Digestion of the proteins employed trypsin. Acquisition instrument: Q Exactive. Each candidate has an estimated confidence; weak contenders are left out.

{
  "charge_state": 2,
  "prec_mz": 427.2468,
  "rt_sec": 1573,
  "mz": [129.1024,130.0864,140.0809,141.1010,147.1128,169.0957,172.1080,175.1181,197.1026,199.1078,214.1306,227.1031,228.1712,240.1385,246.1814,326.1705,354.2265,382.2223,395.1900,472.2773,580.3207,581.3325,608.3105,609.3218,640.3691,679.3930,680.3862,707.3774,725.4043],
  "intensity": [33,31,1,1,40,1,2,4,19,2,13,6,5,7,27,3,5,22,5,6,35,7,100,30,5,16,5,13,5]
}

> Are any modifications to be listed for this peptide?
No, none.

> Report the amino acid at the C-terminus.
Lysine [K].

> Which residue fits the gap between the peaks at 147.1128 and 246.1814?
The residue matching the gap of 99.0686 is valine (V), residue mass 99.0684.

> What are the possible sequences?
GRPAPEVK
How sure: 99%
Alternative assignments: n/a

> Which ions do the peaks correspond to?
y1 (147.1128), y2 (246.1814), y4 (472.2773), y6 (640.3691), b2 (214.1306), b4 (382.2223), b5^2 (240.1385), b6 (608.3105), b7 (707.3774), y1-H2O (129.1024), y1-NH3 (130.0864), y2-H2O (228.1712), b2-NH3 (197.1026), a4 (354.2265), a6 (580.3207), a7 (679.3930), int PA-CO (141.1010), int PA (169.0957), int PE-CO (199.1078), int PE (227.1031), int PEV (326.1705), int PAPE (395.1900)